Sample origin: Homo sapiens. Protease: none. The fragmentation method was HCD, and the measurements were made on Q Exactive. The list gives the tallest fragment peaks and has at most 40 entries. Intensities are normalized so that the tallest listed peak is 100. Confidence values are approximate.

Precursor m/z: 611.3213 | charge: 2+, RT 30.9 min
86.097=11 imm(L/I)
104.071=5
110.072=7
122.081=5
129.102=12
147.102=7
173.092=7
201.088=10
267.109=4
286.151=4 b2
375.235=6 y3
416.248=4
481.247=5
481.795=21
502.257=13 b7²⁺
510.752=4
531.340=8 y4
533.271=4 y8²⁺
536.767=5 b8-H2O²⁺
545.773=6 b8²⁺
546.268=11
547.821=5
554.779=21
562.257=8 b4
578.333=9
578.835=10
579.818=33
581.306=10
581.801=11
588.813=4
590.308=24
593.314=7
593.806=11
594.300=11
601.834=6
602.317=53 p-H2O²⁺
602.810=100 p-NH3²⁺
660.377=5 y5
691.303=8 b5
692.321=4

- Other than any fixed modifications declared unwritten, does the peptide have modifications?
  No.

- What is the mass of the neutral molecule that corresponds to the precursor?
  Neutral mass = 2 × (m/z − 1.00728) = 1220.628 Da.

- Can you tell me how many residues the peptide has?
  Number of residues: 9.

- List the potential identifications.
  REFEERRSL [0.99]

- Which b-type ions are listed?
  b2, b4, b5, b7 and b8.